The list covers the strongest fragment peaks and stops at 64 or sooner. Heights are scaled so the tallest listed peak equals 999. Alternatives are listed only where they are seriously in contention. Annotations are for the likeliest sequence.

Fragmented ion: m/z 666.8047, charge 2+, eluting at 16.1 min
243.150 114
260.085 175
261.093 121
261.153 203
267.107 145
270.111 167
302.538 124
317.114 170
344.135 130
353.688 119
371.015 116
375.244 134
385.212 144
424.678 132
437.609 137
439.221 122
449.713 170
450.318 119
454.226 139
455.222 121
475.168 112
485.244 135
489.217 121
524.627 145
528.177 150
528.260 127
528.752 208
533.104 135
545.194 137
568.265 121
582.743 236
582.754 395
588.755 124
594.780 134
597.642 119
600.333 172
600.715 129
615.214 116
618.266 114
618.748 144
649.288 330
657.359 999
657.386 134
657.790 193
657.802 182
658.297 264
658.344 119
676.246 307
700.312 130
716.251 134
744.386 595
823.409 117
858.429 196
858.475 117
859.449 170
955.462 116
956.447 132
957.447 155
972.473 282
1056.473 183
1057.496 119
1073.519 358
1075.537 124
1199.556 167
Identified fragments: y2 +NK 261.153; y5 +PEI 600.333; y6 +G 657.359; y7 +S 744.386; y8 +N 858.429; y9 +N 972.473; y10 +T 1073.519; y11²⁺ +D 594.780; b2 +(+57.02)-SD 260.085; b6 676.246; y9-NH3 955.462; y10-H2O²⁺ 528.260; y10-NH3²⁺ 528.752; b7-NH3 716.251; parent-H2O²⁺ 657.802; parent-NH3²⁺ 658.297; int. PEIN 454.226
Suggested sequence: (+57.02)-SDTNNSGPEINK
Match confidence: 0.75
Also possible: SD(+57.02)TNNSGPEINK, 0.10
Species: Homo sapiens | Neutral mass: 1331.595 Da

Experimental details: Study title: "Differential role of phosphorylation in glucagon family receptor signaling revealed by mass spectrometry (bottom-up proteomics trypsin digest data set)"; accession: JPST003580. The sample was obtained from Homo sapiens. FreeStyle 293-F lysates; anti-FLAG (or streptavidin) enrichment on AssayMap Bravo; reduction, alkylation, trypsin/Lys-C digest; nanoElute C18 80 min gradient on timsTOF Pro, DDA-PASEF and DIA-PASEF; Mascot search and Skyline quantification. Conditions of this sample: strain: FreeStyle 293-F; material: cells; treatment: biotinylated GCGR antagonist; dose: 1 µM; time: 10 min. Proteolytic enzyme: trypsin.